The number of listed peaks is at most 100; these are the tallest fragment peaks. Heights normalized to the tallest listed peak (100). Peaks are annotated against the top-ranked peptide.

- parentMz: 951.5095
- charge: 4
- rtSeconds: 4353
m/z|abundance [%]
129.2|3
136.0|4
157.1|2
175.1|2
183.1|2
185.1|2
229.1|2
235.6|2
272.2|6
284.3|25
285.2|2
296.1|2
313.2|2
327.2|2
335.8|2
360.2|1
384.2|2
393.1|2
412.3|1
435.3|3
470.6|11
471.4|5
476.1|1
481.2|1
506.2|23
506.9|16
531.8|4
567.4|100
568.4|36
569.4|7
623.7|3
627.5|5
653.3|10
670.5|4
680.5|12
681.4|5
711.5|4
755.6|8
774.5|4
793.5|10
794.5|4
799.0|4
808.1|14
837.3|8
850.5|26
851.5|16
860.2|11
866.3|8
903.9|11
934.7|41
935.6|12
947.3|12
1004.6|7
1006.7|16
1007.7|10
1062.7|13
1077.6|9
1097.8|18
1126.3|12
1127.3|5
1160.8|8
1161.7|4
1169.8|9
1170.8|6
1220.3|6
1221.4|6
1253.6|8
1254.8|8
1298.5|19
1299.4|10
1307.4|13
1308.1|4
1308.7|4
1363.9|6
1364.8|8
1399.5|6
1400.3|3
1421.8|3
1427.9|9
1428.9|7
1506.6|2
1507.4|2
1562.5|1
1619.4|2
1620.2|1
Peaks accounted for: {"272.2": "y2 +PR", "567.4": "y5 +PPT", "284.3": "y5^2+", "680.5": "y6 +L", "793.5": "y7 +L", "850.5": "y8 +G", "1006.7": "y10 +GV", "1077.6": "y11 +A", "1364.8": "y14 +SSL", "313.2": "b2 +RR", "335.8": "b5^2+ +LED", "435.3": "b7^2+ +QA", "506.2": "b9^2+ +AA", "755.6": "b15^2+", "934.7": "b19^2+", "1097.8": "b23^2+", "1126.3": "b24^2+ +G", "1169.8": "b25^2+ +S", "1220.3": "b26^2+ +T", "1307.4": "b28^2+ +SS", "1363.9": "b29^2+ +L", "1399.5": "b30^2+ +A", "1427.9": "b31^2+ +G", "296.1": "b2-NH3", "653.3": "b5-NH3", "1160.8": "b25-H2O^2+", "1298.5": "b28-H2O^2+", "129.2": "a1", "947.3": "precursor-H2O^4+", "568.4": "y5 iso1", "681.4": "y6 iso1", "794.5": "y7 iso1", "1007.7": "y10 iso1"}
Call: RRLEDQAAAPSSGGLGSLTPSAAGSTSSLAGVGLLPPTPR
Probability: 0.99
PTMs: none; Elemental formula: C161H272N50O56; Cleavages seen: 19 of 39; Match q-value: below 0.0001; Source protein: KN motif and ankyrin repeat domain-containing protein 2 (Kank2, Q8BX02); Organism: Mus musculus

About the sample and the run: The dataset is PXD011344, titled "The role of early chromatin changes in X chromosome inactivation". The sample was prepared from Mus musculus. Experimental condition: strain: TX1072 female embryonic stem cell line or derived clone; material: embryonic stem cell nuclear extract; extract: anti-FLAG immunoprecipitation, on-bead digest. The digest was prepared with trypsin. Fragmentation was carried out by HCD, with Orbitrap Fusion as the instrument. Fragment m/z values are accurate only to about 0.5.